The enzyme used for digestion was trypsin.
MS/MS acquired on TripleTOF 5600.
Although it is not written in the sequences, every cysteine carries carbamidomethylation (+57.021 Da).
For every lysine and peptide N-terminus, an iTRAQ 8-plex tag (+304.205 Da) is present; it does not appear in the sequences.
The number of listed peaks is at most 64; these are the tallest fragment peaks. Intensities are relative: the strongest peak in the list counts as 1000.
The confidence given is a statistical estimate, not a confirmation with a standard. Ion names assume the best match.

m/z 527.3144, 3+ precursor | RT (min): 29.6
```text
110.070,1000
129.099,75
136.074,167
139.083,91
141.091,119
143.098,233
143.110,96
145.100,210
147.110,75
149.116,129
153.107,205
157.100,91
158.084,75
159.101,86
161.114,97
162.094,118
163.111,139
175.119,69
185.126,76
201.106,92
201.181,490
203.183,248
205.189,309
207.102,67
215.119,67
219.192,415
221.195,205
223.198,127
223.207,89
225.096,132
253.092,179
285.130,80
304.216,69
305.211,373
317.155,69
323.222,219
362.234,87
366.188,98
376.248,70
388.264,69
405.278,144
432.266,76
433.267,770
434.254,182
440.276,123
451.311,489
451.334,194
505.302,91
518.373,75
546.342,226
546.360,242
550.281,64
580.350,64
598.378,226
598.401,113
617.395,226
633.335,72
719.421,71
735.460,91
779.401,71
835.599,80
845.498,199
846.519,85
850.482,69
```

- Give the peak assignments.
  y1 = 451.311, y2 = 598.378, y4 = 850.482, b1 = 433.267, b2 = 546.360, b3 = 617.395, b5 = 845.498, a1 = 405.278, imm. H = 110.070, cleaved tag = 305.211

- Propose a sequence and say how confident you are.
  QLALDHFK
Estimated confidence: secure

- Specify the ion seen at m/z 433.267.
  m/z 433.267 = b1; the first residue (Q), charge 1+.

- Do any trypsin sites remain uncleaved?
  Missed sites: 0.